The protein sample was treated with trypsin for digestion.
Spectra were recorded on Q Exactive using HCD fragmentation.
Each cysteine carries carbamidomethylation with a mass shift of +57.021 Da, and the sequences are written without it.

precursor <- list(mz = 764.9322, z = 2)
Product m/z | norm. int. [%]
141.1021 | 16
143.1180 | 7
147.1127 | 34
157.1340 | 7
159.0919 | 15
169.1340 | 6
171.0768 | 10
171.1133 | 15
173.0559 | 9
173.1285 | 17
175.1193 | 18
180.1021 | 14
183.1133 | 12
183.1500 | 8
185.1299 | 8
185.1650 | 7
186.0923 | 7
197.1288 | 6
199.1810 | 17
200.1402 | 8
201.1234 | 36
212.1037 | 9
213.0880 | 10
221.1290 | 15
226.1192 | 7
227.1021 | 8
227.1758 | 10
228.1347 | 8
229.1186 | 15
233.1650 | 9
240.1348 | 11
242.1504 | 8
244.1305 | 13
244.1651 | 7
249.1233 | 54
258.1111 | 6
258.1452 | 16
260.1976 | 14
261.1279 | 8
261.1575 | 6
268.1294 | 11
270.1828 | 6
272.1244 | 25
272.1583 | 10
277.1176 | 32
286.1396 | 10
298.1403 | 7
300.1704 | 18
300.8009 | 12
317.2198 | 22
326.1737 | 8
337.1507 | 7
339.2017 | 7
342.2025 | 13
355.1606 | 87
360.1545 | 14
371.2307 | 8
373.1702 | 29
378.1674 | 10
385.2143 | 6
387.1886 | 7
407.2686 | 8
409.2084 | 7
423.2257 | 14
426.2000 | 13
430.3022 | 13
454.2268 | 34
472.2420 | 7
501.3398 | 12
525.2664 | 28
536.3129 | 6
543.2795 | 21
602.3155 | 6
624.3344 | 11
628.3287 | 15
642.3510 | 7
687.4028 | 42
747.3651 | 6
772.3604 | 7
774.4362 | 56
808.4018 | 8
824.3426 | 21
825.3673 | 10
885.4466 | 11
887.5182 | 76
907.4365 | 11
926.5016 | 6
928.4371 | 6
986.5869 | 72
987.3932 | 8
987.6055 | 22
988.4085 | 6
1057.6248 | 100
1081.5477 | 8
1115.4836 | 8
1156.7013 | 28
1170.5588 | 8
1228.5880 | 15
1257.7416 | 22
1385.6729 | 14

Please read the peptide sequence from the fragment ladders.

For the precursor at m/z 764.9322 in charge state 2+, the neutral mass is 1527.850 Da.

y series, C-terminal end first, starting from the mass of water plus a proton (19.018):
y1 147.1127: +128.0949 = K
y2 260.1976: +113.0849 = L/I
y3 317.2198: +57.0222 = G
y4 430.3022: +113.0824 = L/I
y5 501.3398: +71.0376 = A
y? 687.4028: +186.0630 = maybe W, or A + D, or E + G; order not shown
y? 774.4362: +87.0334 = S
y? 887.5182: +113.0820 = L/I
y? 986.5869: +99.0687 = V
y? 1057.6248: +71.0379 = A
y? 1156.7013: +99.0765 = V
y? 1257.7416: +101.0403 = T
Interval from the last y ion to the full peptide (MH+): 271.12 = maybe D + R; order not shown

b-ion series, N-terminus onward, starting at 1.007 (a proton):
b2 173.0559: +172.0486 = maybe D + G; order not shown
b3 272.1244: +99.0685 = V
b4 373.1702: +101.0458 = T
b5 472.2420: +99.0718 = V
b6 543.2795: +71.0375 = A
b7 642.3510: +99.0715 = V

Partial sequence: [172.0486 Da]VTVAVLS[186.0630 Da]ALGLK. L = Leu or Ile.

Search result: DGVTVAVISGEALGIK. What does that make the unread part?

DG weighs 172.048, for the gap of 172.0486.
GE weighs 186.064, for the gap of 186.0630.
Total: 1527.851 Da calculated, 1527.850 Da from the precursor.

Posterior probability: 99%
Fragment annotation: {"147.11": "y1", "260.20": "y2", "317.22": "y3", "430.30": "y4", "501.34": "y5", "687.40": "y7", "774.44": "y8", "887.52": "y9", "986.59": "y10", "1057.62": "y11", "1156.70": "y12", "1257.74": "y13", "173.06": "b2", "272.12": "b3", "373.17": "b4", "472.24": "b5", "543.28": "b6", "642.35": "b7", "355.16": "b4-H2O", "454.23": "b5-H2O", "525.27": "b6-H2O", "624.33": "b7-H2O", "1081.55": "b12-H2O", "244.13": "a3", "143.12": "VA-CO internal", "157.13": "AL-CO internal", "171.11": "VA internal", "173.13": "VT-CO internal", "183.11": "VT-H2O internal", "185.13": "AL internal", "201.12": "VT internal", "240.13": "GVT-H2O internal", "242.15": "ALG internal", "258.11": "GEA internal", "258.15": "GVT internal", "270.18": "VAV internal", "272.16": "TVA internal", "371.23": "VTVA internal", "387.19": "ISGE internal"}